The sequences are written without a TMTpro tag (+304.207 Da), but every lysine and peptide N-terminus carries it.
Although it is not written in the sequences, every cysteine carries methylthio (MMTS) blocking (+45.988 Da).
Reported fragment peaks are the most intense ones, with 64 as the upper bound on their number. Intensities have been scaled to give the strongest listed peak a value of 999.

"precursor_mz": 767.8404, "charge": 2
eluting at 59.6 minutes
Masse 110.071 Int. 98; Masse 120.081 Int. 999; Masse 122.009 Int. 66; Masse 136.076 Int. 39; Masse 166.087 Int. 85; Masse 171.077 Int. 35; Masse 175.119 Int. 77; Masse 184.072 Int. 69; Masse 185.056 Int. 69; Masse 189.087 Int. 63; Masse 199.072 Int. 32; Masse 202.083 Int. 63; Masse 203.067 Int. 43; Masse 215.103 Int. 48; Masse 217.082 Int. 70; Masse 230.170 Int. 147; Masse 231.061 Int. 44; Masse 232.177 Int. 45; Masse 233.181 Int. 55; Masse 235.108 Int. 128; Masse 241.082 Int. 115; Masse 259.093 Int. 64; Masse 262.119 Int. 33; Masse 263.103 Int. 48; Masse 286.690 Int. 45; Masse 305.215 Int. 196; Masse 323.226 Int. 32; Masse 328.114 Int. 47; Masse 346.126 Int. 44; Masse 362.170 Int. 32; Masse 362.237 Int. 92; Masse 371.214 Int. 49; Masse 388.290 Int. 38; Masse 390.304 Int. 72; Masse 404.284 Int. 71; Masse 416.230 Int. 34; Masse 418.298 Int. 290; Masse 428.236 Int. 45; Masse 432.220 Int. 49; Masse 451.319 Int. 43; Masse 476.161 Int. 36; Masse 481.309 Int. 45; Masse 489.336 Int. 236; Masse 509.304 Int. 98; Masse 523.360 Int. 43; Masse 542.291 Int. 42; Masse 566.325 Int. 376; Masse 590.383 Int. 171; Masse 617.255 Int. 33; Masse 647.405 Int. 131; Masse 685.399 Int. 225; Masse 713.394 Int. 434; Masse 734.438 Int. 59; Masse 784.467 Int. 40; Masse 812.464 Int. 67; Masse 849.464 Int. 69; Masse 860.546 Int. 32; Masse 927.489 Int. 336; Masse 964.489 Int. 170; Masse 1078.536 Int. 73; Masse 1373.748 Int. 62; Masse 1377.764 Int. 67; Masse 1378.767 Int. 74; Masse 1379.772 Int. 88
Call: LATGSDDNCAAF [high]
Mods: only the fixed ones
Precursor error: -6.6 ppm
Backbone bonds with an ion: 9 of 11
Measured neutral mass: 1533.666 Da
Peptide ends: one end was not made by the enzyme
Order taken from the database: C9-A11
Matched peaks:
Masse 110.071 Int. 98 [n/a]; Masse 120.081 Int. 999 [Imm-F]; Masse 122.009 Int. 66 [n/a]; Masse 136.076 Int. 39 [n/a]; Masse 166.087 Int. 85 [y1]; Masse 171.077 Int. 35 [n/a]; Masse 175.119 Int. 77 [n/a]; Masse 184.072 Int. 69 [n/a]; Masse 185.056 Int. 69 [n/a]; Masse 189.087 Int. 63 [n/a]; Masse 199.072 Int. 32 [n/a]; Masse 202.083 Int. 63 [n/a]; Masse 203.067 Int. 43 [n/a]; Masse 215.103 Int. 48 [n/a]; Masse 217.082 Int. 70 [n/a]; Masse 230.170 Int. 147 [n/a]; Masse 231.061 Int. 44 [n/a]; Masse 232.177 Int. 45 [n/a]; Masse 233.181 Int. 55 [n/a]; Masse 235.108 Int. 128 [n/a]; Masse 241.082 Int. 115 [n/a]; Masse 259.093 Int. 64 [n/a]; Masse 262.119 Int. 33 [n/a]; Masse 263.103 Int. 48 [n/a]; Masse 286.690 Int. 45 [n/a]; Masse 305.215 Int. 196 [intact tag]; Masse 323.226 Int. 32 [n/a]; Masse 328.114 Int. 47 [n/a]; Masse 346.126 Int. 44 [n/a]; Masse 362.170 Int. 32 [n/a]; Masse 362.237 Int. 92 [n/a]; Masse 371.214 Int. 49 [n/a]; Masse 388.290 Int. 38 [n/a]; Masse 390.304 Int. 72 [a1]; Masse 404.284 Int. 71 [n/a]; Masse 416.230 Int. 34 [n/a]; Masse 418.298 Int. 290 [b1]; Masse 428.236 Int. 45 [n/a]; Masse 432.220 Int. 49 [n/a]; Masse 451.319 Int. 43 [n/a]; Masse 476.161 Int. 36 [n/a]; Masse 481.309 Int. 45 [n/a]; Masse 489.336 Int. 236 [b2]; Masse 509.304 Int. 98 [n/a]; Masse 523.360 Int. 43 [n/a]; Masse 542.291 Int. 42 [n/a]; Masse 566.325 Int. 376 [n/a]; Masse 590.383 Int. 171 [b3]; Masse 617.255 Int. 33 [n/a]; Masse 647.405 Int. 131 [b4]; Masse 685.399 Int. 225 [n/a]; Masse 713.394 Int. 434 [n/a]; Masse 734.438 Int. 59 [b5]; Masse 784.467 Int. 40 [n/a]; Masse 812.464 Int. 67 [n/a]; Masse 849.464 Int. 69 [b6]; Masse 860.546 Int. 32 [n/a]; Masse 927.489 Int. 336 [n/a]; Masse 964.489 Int. 170 [b7]; Masse 1078.536 Int. 73 [b8]; Masse 1373.748 Int. 62 [n/a]; Masse 1377.764 Int. 67 [n/a]; Masse 1378.767 Int. 74 [n/a]; Masse 1379.772 Int. 88 [n/a]

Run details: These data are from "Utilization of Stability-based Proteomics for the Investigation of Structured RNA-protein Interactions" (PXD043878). Taxonomy: Homo sapiens. The digestion used trypsin. Fragmentation by HCD; spectra measured on Orbitrap Exploris 480.